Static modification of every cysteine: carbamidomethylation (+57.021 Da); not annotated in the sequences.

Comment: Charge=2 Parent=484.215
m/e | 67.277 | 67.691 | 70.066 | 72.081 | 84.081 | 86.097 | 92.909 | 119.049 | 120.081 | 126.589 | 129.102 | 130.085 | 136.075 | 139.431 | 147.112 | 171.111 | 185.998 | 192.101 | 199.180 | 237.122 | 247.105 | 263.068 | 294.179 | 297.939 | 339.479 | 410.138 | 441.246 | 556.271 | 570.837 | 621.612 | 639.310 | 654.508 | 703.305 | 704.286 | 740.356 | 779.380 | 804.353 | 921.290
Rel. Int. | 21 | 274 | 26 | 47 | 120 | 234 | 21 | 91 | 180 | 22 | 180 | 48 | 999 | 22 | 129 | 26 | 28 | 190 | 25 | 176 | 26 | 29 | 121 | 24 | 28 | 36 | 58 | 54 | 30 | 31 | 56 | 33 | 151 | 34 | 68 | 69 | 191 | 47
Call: YTM[+15.9949]DFFK, probability 0.99
Modifications: oxidation on M3
Bonds covered: 6 of 6
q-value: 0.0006
Measured neutral mass: 966.415 Da
Stretches of unproven order: none
Annotation: imm. K-NH3 = 84.081 | imm. F = 120.081 | y1-H2O = 129.102 | y1-NH3 = 130.085 | imm. Y = 136.075 | y1 = 147.112 | a2 = 237.122 | b2-H2O = 247.105 | internal M[+15.9949]D = 263.068 | y2 = 294.179 | internal M[+15.9949]DF = 410.138 | y3 = 441.246 | y4 = 556.271 | y5-CH4SO = 639.310 | y5 = 703.305 | y6-CH4SO = 740.356 | y6 = 804.353

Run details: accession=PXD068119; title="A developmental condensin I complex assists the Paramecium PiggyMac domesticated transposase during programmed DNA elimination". Material from Paramecium tetraurelia was analysed. The protease here was trypsin. The instrument used was timsTOF Pro 2.